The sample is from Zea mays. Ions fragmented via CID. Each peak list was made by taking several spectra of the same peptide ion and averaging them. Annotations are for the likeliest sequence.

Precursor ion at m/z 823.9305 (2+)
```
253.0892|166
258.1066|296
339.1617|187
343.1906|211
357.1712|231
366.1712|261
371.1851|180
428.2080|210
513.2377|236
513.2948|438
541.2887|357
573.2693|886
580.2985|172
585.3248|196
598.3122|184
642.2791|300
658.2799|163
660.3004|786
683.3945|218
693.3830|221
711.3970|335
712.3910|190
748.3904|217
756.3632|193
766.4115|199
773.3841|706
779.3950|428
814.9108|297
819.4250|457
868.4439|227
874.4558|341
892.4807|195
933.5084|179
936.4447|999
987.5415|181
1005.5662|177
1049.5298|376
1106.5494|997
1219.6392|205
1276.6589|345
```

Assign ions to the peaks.
  573.2693 y4
  660.3004 y5
  773.3841 y6
  936.4447 y7
  1049.5298 y8
  1106.5494 y9
  1219.6392 y10
  1276.6589 y11
  258.1066 b3
  371.1851 b4
  428.2080 b5
  541.2887 b6
  598.3122 b7
  711.3970 b8
  874.4558 b9
  987.5415 b10
  756.3632 y6-NH3
  779.3950 y14-H2O++
  580.2985 b7-H2O
  693.3830 b8-H2O
  343.1906 a4
  513.2948 a6
  683.3945 a8
  814.9108 precursor-H2O++
  357.1712 EGLG internal
  712.3910 b8 isotope

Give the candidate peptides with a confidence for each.
AEGLGLGLYLSPWDR
Confidence in the match: confident, 99%

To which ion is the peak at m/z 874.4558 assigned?
The annotation at m/z 874.4558 is b9, which stands for the first 9 residues (AEGLGLGLY), charge 1+.

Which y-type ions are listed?
y4, y5, y6, y7, y8, y9, y10 and y11.